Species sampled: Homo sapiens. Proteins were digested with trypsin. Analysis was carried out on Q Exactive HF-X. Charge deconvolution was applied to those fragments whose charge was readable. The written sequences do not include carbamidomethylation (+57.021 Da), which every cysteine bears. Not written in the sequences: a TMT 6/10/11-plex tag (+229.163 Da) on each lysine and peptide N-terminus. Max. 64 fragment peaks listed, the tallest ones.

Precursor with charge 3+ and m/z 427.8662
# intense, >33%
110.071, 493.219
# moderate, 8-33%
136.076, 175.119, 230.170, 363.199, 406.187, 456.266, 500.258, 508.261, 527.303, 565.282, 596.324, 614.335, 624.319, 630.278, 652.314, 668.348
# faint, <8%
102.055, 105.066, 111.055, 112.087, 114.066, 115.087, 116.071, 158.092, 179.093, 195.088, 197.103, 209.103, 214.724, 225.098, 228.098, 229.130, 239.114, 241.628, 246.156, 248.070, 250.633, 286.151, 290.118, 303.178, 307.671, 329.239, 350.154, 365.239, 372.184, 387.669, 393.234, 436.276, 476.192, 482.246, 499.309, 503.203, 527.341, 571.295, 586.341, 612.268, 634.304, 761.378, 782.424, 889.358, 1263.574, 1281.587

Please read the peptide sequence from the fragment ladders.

The precursor at m/z 427.8662, charge 3+, has a neutral mass of 1280.577 Da.

Series: y; read from: C-terminus; start: water plus a proton (19.018):
y1 175.119: +156.101 = R
y2 246.156: +71.037 = A
y3 406.187: +160.031 = C(+57.02)
y4 493.219: +87.032 = S
y5 630.278: +137.059 = H
y ion 889.358: +259.080 = a gap that fits C(+57.02) + V, or M + Q (order open)
The whole peptide (MH+) lies 392.23 above the last y ion, matching Y with the terminal +229.16

The b ladder begins at 1.007 (a proton) and is read from the N-terminus:
b1 393.234: +392.227 = Y with the terminal +229.16
b2 508.261: +115.027 = D
b3 565.282: +57.021 = G
b4 652.314: +87.032 = S

The matched sequence, YDGSHSCAR, has a theoretical mass of 1280.577 Da.

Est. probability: 99%
Matched peaks: imm. H = 110.071 | imm. R-NH3 = 112.087 | imm. Y = 136.076 | y1-NH3 = 158.092 | y1 = 175.119 | internal-SH-CO = 197.103 | internal-SH = 225.098 | y2-NH3 = 229.130 | intact tag = 230.170 | y2 = 246.156 | internal-SC = 248.070 | y6-H2O 2+ = 350.154 | a1 = 365.239 | y7 2+ = 387.669 | b1 = 393.234 | y3 = 406.187 | y4-NH3 = 476.192 | y4 = 493.219 | b2 = 508.261 | b3 = 565.282 | y5-H2O = 612.268 | a4 = 624.319 | y5 = 630.278 | b4-H2O = 634.304 | b4 = 652.314 | y8 = 889.358 | precursor = 1281.587